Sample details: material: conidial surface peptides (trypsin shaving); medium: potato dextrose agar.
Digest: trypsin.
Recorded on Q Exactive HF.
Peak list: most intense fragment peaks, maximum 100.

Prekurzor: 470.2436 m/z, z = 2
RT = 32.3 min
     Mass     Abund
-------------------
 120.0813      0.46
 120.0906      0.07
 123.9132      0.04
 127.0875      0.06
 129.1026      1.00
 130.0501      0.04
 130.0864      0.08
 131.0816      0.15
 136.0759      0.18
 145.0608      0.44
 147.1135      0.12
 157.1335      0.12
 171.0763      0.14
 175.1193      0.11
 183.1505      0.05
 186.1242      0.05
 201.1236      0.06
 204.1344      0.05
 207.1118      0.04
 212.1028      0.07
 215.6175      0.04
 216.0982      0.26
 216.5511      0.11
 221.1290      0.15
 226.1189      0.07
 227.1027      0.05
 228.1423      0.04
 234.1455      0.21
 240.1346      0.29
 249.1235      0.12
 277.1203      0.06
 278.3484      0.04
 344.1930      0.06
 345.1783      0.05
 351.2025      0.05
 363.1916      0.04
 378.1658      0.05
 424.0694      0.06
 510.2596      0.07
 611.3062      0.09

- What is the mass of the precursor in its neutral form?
  M = (m/z − 1.00728) × 2 = 938.473 Da.

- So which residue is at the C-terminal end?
  Serine, S.

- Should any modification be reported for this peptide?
  Modifications to report: none.

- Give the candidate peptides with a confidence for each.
  SGALTFEKS [0.99]

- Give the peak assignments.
  immonium F = 120.0813, b2 = 145.0608, b3 = 216.0982, y2 = 234.1455, y5 = 611.3062, y4 = 510.2596, internal-TFE = 378.1658, y3-H2O = 345.1783, y3 = 363.1916

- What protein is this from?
  chitinase (IFM46972_03239, A0A8H3NKA1, Aspergillus udagawae), residues 279 to 287; it is shared, with other genes numbering 6.

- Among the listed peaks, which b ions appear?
  b2 and b3.